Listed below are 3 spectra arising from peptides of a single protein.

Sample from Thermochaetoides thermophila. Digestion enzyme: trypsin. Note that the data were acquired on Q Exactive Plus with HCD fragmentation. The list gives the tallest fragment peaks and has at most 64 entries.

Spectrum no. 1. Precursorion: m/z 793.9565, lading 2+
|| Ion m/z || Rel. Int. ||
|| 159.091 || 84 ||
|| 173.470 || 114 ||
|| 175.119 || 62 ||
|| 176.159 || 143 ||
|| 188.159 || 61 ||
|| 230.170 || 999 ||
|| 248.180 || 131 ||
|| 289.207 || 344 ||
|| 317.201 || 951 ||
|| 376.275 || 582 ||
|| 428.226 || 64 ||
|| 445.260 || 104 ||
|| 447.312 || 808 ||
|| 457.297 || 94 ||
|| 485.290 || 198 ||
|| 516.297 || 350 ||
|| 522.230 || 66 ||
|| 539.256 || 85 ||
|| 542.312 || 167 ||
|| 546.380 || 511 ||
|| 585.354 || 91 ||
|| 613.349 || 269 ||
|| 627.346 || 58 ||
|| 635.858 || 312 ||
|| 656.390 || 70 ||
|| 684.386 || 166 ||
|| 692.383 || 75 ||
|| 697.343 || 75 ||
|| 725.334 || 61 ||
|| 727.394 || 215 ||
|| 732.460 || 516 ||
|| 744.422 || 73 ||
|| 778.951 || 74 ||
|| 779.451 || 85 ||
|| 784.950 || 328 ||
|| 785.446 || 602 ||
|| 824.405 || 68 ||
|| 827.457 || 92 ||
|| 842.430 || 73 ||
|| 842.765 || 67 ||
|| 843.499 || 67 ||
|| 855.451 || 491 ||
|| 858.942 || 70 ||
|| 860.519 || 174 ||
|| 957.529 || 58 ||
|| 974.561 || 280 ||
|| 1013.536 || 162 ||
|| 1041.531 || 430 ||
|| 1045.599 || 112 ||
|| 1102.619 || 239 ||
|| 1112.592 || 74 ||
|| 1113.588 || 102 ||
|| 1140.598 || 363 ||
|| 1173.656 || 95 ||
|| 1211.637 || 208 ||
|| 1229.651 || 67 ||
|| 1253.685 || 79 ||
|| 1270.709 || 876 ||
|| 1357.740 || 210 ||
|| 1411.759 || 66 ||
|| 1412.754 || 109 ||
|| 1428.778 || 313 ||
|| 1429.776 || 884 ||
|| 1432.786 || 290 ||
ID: (+229.16)-SPAGANQWVAK(+229.16)
P(correct): 99%
Ion assignments: 376.275 is y1, 447.312 is y2, 546.380 is y3, 732.460 is y4, 860.519 is y5, 974.561 is y6, 1045.599 is y7, 1102.619 is y8, 1173.656 is y9, 1270.709 is y10, 635.858 is y10++, 317.201 is b1, 485.290 is b3, 542.312 is b4, 613.349 is b5, 727.394 is b6, 855.451 is b7, 1041.531 is b8, 1140.598 is b9, 1211.637 is b10, 843.499 is y5-NH3, 957.529 is y6-NH3, 1253.685 is y10-NH3, 627.346 is y10-NH3++, 289.207 is a1, 457.297 is a3, 585.354 is a5, 827.457 is a7, 1013.536 is a8, 784.950 is precursor-H2O++, 785.446 is precursor-NH3++, 539.256 is int(PAGANQ), 159.091 is immonium W, 230.170 is cleaved tag

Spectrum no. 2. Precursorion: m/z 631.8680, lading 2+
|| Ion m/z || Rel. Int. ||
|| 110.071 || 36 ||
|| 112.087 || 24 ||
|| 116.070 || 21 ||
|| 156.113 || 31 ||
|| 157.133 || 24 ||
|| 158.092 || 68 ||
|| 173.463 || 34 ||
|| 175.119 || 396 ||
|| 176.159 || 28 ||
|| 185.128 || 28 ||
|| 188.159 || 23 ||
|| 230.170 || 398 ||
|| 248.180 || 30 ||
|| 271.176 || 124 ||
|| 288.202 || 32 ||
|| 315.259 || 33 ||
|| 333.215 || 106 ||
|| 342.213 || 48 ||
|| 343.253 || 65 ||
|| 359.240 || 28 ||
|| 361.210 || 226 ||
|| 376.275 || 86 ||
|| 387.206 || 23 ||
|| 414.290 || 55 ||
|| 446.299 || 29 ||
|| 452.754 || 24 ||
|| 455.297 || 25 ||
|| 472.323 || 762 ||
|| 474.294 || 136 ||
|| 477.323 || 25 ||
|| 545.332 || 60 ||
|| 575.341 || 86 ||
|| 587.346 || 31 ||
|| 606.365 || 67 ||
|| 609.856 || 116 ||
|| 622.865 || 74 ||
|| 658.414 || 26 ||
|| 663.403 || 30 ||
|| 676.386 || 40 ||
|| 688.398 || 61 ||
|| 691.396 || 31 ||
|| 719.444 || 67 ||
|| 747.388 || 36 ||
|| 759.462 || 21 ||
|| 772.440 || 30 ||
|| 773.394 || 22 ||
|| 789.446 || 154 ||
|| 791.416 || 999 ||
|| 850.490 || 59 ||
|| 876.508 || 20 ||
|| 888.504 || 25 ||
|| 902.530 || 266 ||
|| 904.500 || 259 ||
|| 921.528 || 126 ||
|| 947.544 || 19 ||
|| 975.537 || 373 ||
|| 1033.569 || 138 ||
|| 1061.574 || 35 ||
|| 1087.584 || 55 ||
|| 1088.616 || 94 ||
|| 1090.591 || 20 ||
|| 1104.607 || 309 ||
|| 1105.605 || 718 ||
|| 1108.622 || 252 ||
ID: (+229.16)-MLTTDLALR
P(correct): 99%
Ion assignments: 175.119 is y1, 288.202 is y2, 359.240 is y3, 472.323 is y4, 587.346 is y5, 688.398 is y6, 789.446 is y7, 902.530 is y8, 361.210 is b1, 474.294 is b2, 575.341 is b3, 676.386 is b4, 791.416 is b5, 904.500 is b6, 975.537 is b7, 1088.616 is b8, 158.092 is y1-NH3, 271.176 is y2-NH3, 342.213 is y3-NH3, 455.297 is y4-NH3, 333.215 is a1, 446.299 is a2, 876.508 is a6, 947.544 is a7, 622.865 is precursor-H2O++, 157.133 is int(LA-CO), 185.128 is int(LA), 112.087 is immonium R-NH3, 230.170 is cleaved tag
Likely co-fragmented peptide: (+229.16)-LAMLTEK(+229.16) (2+), giving 376.275 is y1, 414.290 is b2, 545.332 is b3, 606.365 is y3, 658.414 is b4, 719.444 is y4, 759.462 is b5, 850.490 is y5, 888.504 is b6, 921.528 is y6

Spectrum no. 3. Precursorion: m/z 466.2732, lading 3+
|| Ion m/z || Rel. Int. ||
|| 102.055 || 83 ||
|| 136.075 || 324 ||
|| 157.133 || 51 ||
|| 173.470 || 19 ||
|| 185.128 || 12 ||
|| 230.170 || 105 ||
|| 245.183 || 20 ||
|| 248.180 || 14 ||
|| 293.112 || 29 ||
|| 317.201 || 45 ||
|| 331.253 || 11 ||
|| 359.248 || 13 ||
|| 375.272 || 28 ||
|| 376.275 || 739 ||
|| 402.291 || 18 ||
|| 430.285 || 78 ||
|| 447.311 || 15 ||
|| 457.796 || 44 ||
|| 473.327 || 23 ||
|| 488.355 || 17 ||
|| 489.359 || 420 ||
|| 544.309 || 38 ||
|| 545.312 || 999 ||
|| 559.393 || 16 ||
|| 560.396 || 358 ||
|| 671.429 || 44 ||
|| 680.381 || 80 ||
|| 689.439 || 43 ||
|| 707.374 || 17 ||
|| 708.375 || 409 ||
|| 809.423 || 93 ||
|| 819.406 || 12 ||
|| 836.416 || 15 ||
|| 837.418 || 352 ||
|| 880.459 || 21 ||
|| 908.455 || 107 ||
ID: (+229.16)-SLDYEALK(+229.16)
P(correct): 99%
Ion assignments: 376.275 is y1, 489.359 is y2, 245.183 is y2++, 560.396 is y3, 689.439 is y4, 317.201 is b1, 430.285 is b2, 545.312 is b3, 708.375 is b4, 837.418 is b5, 908.455 is b6, 359.248 is y1-NH3, 671.429 is y4-H2O, 819.406 is b5-H2O, 402.291 is a2, 680.381 is a4, 809.423 is a5, 880.459 is a6, 157.133 is int(AL-CO), 185.128 is int(AL), 293.112 is int(YE), 102.055 is immonium E, 136.075 is immonium Y, 230.170 is cleaved tag

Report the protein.
Catalase-peroxidase (katG, G0SFS6, Chaetomium thermophilum).

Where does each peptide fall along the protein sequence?
SLDYEALK (53-60), SPAGANQWVAK (335-345), MLTTDLALR (365-373).

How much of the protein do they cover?
Covered: 28 of 723 residues = 4%.